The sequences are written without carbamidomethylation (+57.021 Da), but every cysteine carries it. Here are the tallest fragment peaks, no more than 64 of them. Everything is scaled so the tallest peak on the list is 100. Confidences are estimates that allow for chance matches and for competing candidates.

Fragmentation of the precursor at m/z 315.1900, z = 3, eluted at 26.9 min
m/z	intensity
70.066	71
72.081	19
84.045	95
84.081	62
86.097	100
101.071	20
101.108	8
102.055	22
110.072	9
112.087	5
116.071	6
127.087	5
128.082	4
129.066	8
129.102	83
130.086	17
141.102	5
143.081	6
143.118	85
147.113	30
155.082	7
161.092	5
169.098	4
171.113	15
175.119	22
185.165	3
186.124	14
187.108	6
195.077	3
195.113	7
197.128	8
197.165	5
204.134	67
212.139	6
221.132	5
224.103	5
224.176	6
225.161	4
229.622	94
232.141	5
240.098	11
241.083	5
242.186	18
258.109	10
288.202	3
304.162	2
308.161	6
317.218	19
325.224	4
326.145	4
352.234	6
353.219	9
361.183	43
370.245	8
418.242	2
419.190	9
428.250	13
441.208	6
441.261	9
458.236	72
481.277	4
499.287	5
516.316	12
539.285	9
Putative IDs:
1. KLQEQLGK | confident
Formula: C41H74N12O13; Precursor mass error: -1.8 ppm; Bonds covered: 6 of 7; Protein match: Ribosome-binding protein 1 (Rrbp1, Q99PL5); Position in protein: 1585-1592; Organism: Mus musculus; Precursor neutral mass: 942.548 Da; Order taken from the database: K1-L2
Ions assigned: 86.10 imm L/I | 84.05 imm E-H2O | 129.10 y1-H2O | 204.13 y2 | 84.08 imm K-NH3 | 147.11 y1 | 102.06 imm E | 101.07 imm Q | 317.22 y3 | 242.19 b2 | 130.09 y1-NH3 | 186.12 y2-H2O | 428.25 y4-NH3 | 353.22 b3-NH3 | 101.11 a1 | 370.25 b3 | 224.18 b2-H2O | 187.11 y2-NH3 | 352.23 b3-H2O | 499.29 b4 | 481.28 b4-H2O | 225.16 b2-NH3

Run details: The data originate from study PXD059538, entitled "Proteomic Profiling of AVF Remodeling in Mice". The sample is from Mus musculus. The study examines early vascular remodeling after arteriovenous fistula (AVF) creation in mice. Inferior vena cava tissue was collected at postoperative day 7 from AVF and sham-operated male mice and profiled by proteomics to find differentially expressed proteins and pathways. Recorded for this sample: material: inferior vena cava tissue; time: postoperative day 7. Protease used: trypsin. Note that the instrument was Q Exactive HF.